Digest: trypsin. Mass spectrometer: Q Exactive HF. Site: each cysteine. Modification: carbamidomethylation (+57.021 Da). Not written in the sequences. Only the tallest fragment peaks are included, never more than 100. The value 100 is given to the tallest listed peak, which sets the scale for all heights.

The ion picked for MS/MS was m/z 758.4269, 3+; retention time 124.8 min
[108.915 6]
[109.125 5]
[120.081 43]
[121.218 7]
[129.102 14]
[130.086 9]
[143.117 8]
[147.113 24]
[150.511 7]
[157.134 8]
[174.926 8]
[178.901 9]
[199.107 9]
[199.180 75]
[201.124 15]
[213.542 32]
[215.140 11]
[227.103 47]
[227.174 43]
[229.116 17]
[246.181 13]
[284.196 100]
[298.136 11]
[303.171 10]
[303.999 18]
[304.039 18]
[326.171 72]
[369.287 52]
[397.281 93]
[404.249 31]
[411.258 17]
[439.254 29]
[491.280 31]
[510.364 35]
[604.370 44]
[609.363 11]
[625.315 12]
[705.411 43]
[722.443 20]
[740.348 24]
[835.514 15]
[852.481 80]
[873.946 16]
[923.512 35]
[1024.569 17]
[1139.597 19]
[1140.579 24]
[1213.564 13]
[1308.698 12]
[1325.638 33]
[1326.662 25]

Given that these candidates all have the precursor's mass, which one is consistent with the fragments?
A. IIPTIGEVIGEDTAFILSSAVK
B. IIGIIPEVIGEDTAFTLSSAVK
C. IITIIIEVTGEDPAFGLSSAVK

Option B. Matched b and y ions per candidate: 6 for A, 16 for B and 6 for C.

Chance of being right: 0.99
Fragment ions: 120.081 is imm F, 129.102 is y1-H2O+, 130.086 is y1-NH3+, 147.113 is y1+, 199.107 is int(PE-CO), 199.180 is a2+, 201.124 is int(LS), 215.140 is int(TL), 227.103 is int(PE), 227.174 is b2+, 229.116 is int(EV), 246.181 is y2+, 284.196 is b3+, 326.171 is int(PEV), 369.287 is a4+, 397.281 is b4+, 404.249 is y4+, 439.254 is int(IPEV), 491.280 is y5+, 510.364 is b5+, 604.370 is y6+, 625.315 is int(PEVIGE), 705.411 is y7+, 835.514 is b8+, 852.481 is y8+, 873.946 is y17-NH3++, 923.512 is y9+, 1024.569 is y10+, 1139.597 is y11+, 1325.638 is y13+